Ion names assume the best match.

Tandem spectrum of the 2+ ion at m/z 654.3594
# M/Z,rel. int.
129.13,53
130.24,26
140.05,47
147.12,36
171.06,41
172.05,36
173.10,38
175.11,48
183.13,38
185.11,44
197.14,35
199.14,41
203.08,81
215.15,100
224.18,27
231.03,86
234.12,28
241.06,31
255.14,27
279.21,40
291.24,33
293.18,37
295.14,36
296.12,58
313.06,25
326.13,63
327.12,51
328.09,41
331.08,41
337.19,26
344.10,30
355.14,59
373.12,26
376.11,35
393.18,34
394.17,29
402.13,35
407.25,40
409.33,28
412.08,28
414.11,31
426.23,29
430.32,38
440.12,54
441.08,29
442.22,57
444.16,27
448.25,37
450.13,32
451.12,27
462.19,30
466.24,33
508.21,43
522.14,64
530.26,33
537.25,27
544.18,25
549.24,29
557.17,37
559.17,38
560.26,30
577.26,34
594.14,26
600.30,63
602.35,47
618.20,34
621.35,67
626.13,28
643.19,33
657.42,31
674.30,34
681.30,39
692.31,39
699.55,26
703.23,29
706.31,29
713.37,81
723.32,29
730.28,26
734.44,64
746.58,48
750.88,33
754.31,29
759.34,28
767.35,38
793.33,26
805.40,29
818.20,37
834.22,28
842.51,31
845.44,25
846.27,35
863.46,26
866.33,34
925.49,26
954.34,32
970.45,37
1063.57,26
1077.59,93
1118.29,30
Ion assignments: 129.13 y1-18; 147.12 y1; 203.08 a2; 231.03 b2; 326.13 b3-18; 344.10 b3; 407.25 y3; 522.14 y4; 621.35 y5; 734.44 y6; 845.44 y7-18; 863.46 y7; 1077.59 y9
What it could be:
1. TELTEIVDFLK	highly likely
Modified residues: none
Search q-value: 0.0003
Protein: ATP-dependent zinc metalloprotease FtsH (ftsH, Q10YV0)
Location: 171-181
Organism: Trichodesmium erythraeum
Observed mass: 1306.704 Da
Residues the ladder does not order: T1-E2, F9-L10

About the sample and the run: Material from Trichodesmium erythraeum IMS101 was analysed. Sample conditions: strain: IMS101. Protein cleavage by trypsin. Source instrument: Orbitrap Fusion. The fragment scans are low resolution (about ±0.5 m/z).